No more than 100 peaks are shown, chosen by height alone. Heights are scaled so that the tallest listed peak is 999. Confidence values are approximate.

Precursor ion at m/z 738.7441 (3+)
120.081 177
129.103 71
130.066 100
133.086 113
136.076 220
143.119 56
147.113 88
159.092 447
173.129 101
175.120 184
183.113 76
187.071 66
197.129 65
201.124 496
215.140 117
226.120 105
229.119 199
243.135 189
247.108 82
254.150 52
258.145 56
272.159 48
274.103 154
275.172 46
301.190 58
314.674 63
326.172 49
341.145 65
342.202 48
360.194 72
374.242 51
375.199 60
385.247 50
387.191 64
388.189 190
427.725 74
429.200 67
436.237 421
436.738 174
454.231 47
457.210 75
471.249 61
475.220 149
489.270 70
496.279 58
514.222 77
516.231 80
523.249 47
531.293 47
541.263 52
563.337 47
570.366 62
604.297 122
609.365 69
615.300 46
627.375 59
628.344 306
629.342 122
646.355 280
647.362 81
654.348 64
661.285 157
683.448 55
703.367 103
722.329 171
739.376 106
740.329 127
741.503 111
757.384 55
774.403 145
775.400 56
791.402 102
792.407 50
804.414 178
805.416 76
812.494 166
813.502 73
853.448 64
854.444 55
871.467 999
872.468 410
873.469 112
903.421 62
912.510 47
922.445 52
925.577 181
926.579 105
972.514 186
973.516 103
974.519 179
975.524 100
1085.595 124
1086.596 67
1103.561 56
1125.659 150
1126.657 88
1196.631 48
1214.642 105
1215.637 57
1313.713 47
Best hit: K(+57.02)GLTLIELWEGLTVDDVQK
ID confidence: 0.60
Runners-up: (+57.02)-KGLTLIELWEGLTVDDVQK (0.05)
Observed mass: 2213.210 Da
Identified fragments under the best match:
| m/z | ion |
|---|---|
| 159.092 | W immonium |
| 925.577 | b8 |
| 974.519 | y9 |
| 804.414 | y7 |
| 812.494 | b7 |
| 604.297 | y5 |
| 926.579 | b8 iso1 |
| 226.120 | b2-NH3 |
| 703.367 | y6 |
| 975.524 | y9 iso1 |
| 147.113 | y1 |
| 805.416 | y7 iso1 |
| 813.502 | b7 iso1 |
| 129.103 | y1-H2O |
| 489.270 | y4 |
| 570.366 | b5 |
| 258.145 | y2-NH3 |
| 1103.561 | y10 |
| 683.448 | b6 |
| 757.384 | y13-H2O++ |
| 374.242 | y3 |
| 275.172 | y2 |

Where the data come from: Sample species: Homo sapiens. Recorded for this sample: strain: Huh7; material: cells; extract: Flag immunoprecipitate, in-gel trypsin digest. Digestion was done with trypsin. Mass spectrometer Q Exactive HF-X, fragmentation HCD.